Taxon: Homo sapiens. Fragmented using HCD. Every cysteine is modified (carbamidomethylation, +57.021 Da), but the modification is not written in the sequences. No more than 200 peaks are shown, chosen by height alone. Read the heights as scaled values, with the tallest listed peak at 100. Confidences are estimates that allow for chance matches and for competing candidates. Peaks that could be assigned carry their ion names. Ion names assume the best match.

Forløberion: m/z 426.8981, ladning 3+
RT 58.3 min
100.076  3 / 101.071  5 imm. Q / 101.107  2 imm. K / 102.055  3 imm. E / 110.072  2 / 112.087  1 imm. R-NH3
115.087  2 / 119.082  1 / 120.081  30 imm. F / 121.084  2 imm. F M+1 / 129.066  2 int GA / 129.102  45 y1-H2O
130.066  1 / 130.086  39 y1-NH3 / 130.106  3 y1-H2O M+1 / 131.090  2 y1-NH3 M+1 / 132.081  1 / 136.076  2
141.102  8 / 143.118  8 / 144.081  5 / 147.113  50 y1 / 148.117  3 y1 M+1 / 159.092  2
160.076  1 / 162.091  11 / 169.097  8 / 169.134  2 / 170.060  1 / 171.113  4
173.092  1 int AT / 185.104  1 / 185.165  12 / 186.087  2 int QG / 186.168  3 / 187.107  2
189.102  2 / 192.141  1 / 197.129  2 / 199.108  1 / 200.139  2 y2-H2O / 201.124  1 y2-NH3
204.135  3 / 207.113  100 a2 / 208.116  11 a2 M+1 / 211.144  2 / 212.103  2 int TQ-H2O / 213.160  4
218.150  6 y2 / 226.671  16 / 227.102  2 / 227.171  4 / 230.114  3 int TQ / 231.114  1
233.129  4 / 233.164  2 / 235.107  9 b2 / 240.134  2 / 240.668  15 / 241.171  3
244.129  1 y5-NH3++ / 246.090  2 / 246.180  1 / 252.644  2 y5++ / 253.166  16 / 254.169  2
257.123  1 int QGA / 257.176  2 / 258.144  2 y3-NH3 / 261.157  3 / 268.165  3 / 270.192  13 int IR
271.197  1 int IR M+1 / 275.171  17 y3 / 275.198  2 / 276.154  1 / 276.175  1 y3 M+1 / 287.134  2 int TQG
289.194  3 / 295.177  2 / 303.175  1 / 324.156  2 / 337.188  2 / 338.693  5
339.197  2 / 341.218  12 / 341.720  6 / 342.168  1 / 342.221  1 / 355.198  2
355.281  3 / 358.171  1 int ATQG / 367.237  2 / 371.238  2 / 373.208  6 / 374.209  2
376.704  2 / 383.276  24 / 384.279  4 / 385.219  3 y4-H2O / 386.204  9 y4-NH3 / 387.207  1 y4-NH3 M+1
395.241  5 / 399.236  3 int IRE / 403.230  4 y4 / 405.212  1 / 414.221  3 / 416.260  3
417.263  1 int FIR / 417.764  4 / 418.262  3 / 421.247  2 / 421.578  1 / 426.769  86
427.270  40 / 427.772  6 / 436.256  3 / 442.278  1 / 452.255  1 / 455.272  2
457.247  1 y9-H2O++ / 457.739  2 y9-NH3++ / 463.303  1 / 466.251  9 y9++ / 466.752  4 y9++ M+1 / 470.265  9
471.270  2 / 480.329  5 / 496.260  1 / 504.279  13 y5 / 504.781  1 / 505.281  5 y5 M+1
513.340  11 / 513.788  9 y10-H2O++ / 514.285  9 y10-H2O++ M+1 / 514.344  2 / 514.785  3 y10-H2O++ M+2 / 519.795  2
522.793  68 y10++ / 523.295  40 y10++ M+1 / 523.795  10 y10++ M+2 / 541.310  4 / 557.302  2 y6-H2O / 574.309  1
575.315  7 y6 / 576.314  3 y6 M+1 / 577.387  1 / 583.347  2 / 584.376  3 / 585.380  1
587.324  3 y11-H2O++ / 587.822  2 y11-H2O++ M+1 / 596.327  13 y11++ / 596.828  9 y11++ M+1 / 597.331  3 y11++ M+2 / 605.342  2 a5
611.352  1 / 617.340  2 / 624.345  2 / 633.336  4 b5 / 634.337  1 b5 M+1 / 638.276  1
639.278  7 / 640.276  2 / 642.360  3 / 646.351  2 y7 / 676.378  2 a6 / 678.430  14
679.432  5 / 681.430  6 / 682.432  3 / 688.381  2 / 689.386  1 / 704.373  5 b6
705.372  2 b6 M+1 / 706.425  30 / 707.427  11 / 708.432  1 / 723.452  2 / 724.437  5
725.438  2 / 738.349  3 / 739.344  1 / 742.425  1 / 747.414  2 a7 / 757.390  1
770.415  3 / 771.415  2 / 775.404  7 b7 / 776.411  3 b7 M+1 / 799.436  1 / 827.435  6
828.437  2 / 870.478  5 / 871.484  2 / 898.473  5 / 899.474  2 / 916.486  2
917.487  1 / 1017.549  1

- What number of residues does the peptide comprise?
  12 amino acid residues.

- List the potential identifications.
  1. SFIREAATQGAK (prob. 0.99)